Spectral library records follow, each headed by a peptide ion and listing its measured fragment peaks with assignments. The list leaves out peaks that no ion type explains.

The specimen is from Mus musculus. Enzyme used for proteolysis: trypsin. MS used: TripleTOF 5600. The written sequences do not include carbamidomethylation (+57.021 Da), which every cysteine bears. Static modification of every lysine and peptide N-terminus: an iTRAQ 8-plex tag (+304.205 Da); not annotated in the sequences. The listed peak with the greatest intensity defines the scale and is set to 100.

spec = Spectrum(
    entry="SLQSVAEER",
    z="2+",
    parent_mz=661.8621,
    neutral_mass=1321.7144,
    m_z=[112.0866,158.0905,175.1194,287.1394,304.1633,392.2435,433.2082,477.3361,487.2170,504.2425,505.3262,603.3089,633.3873,653.3536,690.3478,702.4011,720.4156,791.4951,801.3735,801.4683,818.4025,819.4885,890.5276,931.4833,1019.5651,1148.6215,1322.7250],
    rel_int=[1.0,3.1,9.3,2.2,13.6,6.8,1.2,1.2,2.0,3.2,3.7,2.2,4.7,1.2,4.9,2.7,4.2,1.3,2.1,1.7,8.4,4.2,3.6,8.6,4.9,2.7,100.0],
    ion=["imm(R-NH3)","y1-NH3","y1","y2-NH3","y2","b1","y3","a2","y4-NH3","y4","b2","y5","b3","p-NH3^2+","y6","b4-H2O","b4","a5","y7-NH3","b5-H2O","y7","b5","b6","y8","b7","b8","p"]
)
Match probability: 99%

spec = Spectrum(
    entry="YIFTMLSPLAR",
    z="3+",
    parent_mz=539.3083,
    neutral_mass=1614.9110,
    m_z=[136.0765,158.0917,175.1183,229.1331,246.1579,359.2381,369.2136,439.2715,440.2768,456.2957,468.2781,526.3062,543.3257,581.3605,656.4075,728.4279,787.4442,801.4857,811.4742,829.4758,888.5048],
    rel_int=[13.4,21.8,35.4,8.4,8.4,13.9,8.4,16.8,33.6,39.3,100.0,10.1,37.6,72.0,40.3,8.9,27.8,8.4,25.2,21.8,19.0],
    ion=["imm(Y)","y1-NH3","y1","y2-NH3","y2","y3","int(SPLA)","y4-NH3","a1","y4","b1","y5-NH3","y5","b2","y6","b3","y7","a4","b4-H2O","b4","y8"]
)
Match probability: 99%

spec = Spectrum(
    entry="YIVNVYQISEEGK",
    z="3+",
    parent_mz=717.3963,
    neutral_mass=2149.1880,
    m_z=[136.0753,440.2779,451.3250,508.3475,553.3612,581.3622,619.3749,637.3923,680.4375,766.4250,794.4771,835.4543,853.4552,893.5267,966.5358,1184.6577],
    rel_int=[82.9,29.2,20.3,17.3,20.2,50.8,26.3,16.6,30.4,9.4,68.3,16.6,37.5,100.0,20.2,12.9],
    ion=["imm(Y)","a1","y1","y2","a2","b2","y3-H2O","y3","b3","y4","b4","y5-H2O","y5","b5","y6","b7"]
)
Match probability: 99%

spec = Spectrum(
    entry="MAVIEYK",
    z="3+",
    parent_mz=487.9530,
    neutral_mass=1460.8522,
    m_z=[136.0753,305.2112,408.2578,420.2393,436.2502,451.3184,479.2930,505.2884,507.2864,578.3616,606.3527,614.3815,719.4463],
    rel_int=[39.0,35.9,8.0,41.7,40.5,100.0,10.3,26.7,58.8,10.6,28.9,15.6,9.5],
    ion=["imm(Y)","cleaved tag","a1","y4-NH3^2+","b1","y1","a2","y6-NH3^2+","b2","a3","b3","y2","b4"]
)
Match probability: 98%